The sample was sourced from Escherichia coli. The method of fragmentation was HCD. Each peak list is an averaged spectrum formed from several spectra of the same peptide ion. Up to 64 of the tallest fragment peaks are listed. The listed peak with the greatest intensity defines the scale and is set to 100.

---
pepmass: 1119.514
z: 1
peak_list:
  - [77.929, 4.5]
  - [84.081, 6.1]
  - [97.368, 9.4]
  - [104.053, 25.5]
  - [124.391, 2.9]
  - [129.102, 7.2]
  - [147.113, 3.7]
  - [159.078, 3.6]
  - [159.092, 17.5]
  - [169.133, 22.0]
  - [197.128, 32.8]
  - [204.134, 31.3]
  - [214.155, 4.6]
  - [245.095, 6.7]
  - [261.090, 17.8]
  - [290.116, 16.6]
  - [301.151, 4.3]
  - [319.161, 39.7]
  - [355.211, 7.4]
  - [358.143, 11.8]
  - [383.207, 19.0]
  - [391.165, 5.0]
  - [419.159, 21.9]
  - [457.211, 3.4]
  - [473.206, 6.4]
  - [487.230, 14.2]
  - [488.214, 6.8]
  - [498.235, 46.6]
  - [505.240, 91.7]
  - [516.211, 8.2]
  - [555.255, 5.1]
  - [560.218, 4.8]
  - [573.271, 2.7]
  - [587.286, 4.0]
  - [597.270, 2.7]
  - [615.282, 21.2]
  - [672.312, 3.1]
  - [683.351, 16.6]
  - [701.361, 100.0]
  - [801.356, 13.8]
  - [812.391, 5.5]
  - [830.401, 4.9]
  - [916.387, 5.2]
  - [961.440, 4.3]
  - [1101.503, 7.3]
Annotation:
  147.113 y1+ +K
  204.134 y2+ +G
  319.161 y3+ +N[+0.9840]
  505.240 y4+ +W
  701.361 y6+ +PV
  830.401 y7+ +E
  961.440 y8+ +M
  159.078 b2+ +SA
  290.116 b3+ +M
  419.159 b4+ +E
  516.211 b5+ +P
  615.282 b6+ +V
  801.356 b7+ +W
  916.387 b8+ +N[+0.9840]
  129.102 y1-H2O+
  301.151 y3-H2O+
  487.230 y4-H2O+
  587.286 y5-NH3+
  812.391 y7-H2O+
  597.270 b6-H2O+
  391.165 a4+
  488.214 a5+
  1101.503 prec-H2O+
  169.133 internal-PV-CO
  197.128 internal-PV
  261.090 internal-ME
  358.143 internal-MEP
  383.207 internal-PVW
  457.211 internal-MEPV
  498.235 internal-PVWN[+0.9840]
  555.255 internal-PVWN[+0.9840]G
  84.081 imm(K-NH3)
  104.053 imm(M)
  159.092 imm(W)
Likeliest peptide: SAMEPVWN[+0.9840]GK
Certainty: near certain
PTMs: deamidation on N8; Intensity explained: 90%; Backbone bonds with an ion: 8 of 9; Source protein: Dihydrolipoyllysine-residue acetyltransferase component of pyruvate dehydrogenase complex (aceF, P06959); Position in protein: 578-587; Order not shown by the fragments: S1-A2